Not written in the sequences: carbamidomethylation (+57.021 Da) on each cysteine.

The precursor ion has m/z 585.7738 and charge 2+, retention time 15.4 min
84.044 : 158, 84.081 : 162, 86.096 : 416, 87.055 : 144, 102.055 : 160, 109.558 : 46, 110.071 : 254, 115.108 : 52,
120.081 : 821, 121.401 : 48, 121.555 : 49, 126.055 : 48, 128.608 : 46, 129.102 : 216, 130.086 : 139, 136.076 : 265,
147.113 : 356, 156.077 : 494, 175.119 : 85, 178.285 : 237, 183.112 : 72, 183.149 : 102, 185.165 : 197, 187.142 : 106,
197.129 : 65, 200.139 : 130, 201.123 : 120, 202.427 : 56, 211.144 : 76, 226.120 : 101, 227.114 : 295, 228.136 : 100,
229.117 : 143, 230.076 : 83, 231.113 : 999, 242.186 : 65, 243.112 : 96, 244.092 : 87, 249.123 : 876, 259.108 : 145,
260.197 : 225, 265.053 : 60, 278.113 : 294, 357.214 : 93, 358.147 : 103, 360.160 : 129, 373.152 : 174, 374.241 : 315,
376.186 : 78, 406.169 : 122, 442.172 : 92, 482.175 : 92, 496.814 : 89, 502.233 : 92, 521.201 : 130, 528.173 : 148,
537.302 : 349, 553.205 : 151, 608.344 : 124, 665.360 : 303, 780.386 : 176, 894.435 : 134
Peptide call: EFNDGAYNIK 99%
Formula: C52H75N13O18 | Monoisotopic mass: 1169.5353 Da | Precursor error: -1.9 ppm | Explained intensity: 57% | Cleavages seen: 8 of 9 | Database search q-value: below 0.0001 | Protein match: Fascin (FSCN1, Q16658) | Location: 417-426 | Organism: Homo sapiens | Observed mass: 1169.533 Da | Termini: one end was not made by the enzyme
Interpreted peaks:
84.044 : 158 imm. E-18, 84.081 : 162 imm. K-17, 86.096 : 416 imm. L/I, 87.055 : 144 imm. N, 102.055 : 160 a1, 109.558 : 46 none, 110.071 : 254 none, 115.108 : 52 none,
120.081 : 821 imm. F, 121.401 : 48 none, 121.555 : 49 none, 126.055 : 48 none, 128.608 : 46 none, 129.102 : 216 y1-18, 130.086 : 139 y1-17, 136.076 : 265 imm. Y,
147.113 : 356 y1, 156.077 : 494 none, 175.119 : 85 none, 178.285 : 237 none, 183.112 : 72 none, 183.149 : 102 none, 185.165 : 197 none, 187.142 : 106 none,
197.129 : 65 none, 200.139 : 130 NI-28 internal, 201.123 : 120 none, 202.427 : 56 none, 211.144 : 76 none, 226.120 : 101 none, 227.114 : 295 none, 228.136 : 100 NI internal,
229.117 : 143 none, 230.076 : 83 ND internal, 231.113 : 999 none, 242.186 : 65 y2-18, 243.112 : 96 none, 244.092 : 87 DGA internal, 249.123 : 876 a2, 259.108 : 145 b2-18,
260.197 : 225 y2, 265.053 : 60 none, 278.113 : 294 YN internal, 357.214 : 93 y3-17, 358.147 : 103 none, 360.160 : 129 none, 373.152 : 174 b3-18, 374.241 : 315 y3,
376.186 : 78 none, 406.169 : 122 GAYN internal, 442.172 : 92 none, 482.175 : 92 none, 496.814 : 89 none, 502.233 : 92 none, 521.201 : 130 none, 528.173 : 148 none,
537.302 : 349 y4, 553.205 : 151 none, 608.344 : 124 y5, 665.360 : 303 y6, 780.386 : 176 y7, 894.435 : 134 y8

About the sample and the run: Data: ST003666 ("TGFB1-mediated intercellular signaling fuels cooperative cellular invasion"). Sample: Homo sapiens. Digestion: trypsin. Fragmentation was carried out by HCD, with Thermo Orbitrap Fusion Lumos Tribrid as the instrument.